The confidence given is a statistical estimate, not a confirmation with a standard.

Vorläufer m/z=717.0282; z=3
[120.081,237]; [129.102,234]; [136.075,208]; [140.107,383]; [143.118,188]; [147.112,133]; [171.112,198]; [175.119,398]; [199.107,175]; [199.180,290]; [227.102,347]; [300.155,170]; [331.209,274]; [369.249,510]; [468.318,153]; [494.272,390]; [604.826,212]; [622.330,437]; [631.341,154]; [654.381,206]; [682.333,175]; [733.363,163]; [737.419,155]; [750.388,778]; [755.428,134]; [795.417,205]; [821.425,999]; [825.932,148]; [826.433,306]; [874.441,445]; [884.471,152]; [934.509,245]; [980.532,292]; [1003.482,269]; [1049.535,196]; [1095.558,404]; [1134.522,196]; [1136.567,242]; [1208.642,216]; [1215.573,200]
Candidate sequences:
  LAK(prop)VDATEESDLAQQYGVR [likely]
Neutral mass: 2148.063 Da
Interpreted peaks:
y1+: 175.119
y3+: 331.209
y4+: 494.272
y5+: 622.330
y6+: 750.388
y7+: 821.425
y8+: 934.509
y9+: 1049.535
y10+: 1136.567
b3+: 369.249
b4+: 468.318
b6+: 654.381
b7+: 755.428
b8+: 884.471
b11+: 1215.573
y6-NH3+: 733.363
b7-H2O+: 737.419
int(DLA): 300.155
imm Y: 136.075

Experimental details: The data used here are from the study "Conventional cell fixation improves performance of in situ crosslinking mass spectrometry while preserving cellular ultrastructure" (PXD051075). The study covers Escherichia coli and Homo sapiens. Protease: trypsin. These are HCD spectra acquired on Orbitrap Eclipse.